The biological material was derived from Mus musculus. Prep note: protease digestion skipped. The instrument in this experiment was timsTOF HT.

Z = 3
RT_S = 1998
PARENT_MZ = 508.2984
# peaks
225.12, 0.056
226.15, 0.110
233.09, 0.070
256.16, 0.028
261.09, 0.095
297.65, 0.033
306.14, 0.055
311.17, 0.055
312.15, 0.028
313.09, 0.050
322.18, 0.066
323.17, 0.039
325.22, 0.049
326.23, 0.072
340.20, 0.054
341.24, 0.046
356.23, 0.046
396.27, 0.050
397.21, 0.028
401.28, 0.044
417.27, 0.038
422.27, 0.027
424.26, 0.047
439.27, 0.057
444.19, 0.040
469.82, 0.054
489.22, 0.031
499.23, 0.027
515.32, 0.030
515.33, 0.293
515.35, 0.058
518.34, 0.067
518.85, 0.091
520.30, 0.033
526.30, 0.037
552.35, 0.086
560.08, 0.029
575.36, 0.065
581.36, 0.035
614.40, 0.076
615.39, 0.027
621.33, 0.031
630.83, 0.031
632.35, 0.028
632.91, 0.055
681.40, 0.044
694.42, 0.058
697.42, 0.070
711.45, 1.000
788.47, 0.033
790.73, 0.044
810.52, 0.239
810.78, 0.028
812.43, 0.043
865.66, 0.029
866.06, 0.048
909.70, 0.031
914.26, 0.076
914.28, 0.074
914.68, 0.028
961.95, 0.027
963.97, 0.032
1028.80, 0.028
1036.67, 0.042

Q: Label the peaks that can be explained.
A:
401.28 y3 +LLR
515.33 y4 +N
614.40 y5 +V
711.45 y6 +P
356.23 y6^2
810.52 y7 +V
469.82 y8^2 +K
518.34 y9^2 +P
575.36 y10^2 +N
261.09 b2 +ME
812.43 b7
694.42 y6-17
233.09 a2
226.15 PK internal
325.22 PKV internal
422.27 PKVP internal
424.26 PVNL internal
439.27 NPKV internal

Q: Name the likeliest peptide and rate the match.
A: MEINPKVPVNLLR (firm)

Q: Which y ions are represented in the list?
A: y3, y4, y5, y6, y7, y8, y9 and y10.

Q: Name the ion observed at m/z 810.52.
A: You are looking at y7 at m/z 810.52, which corresponds to the last 7 residues (VPVNLLR), charge 1+.

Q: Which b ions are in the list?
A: b2 and b7.

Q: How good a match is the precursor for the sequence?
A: Against the calculated m/z of 508.2973, the error is +2.1 ppm.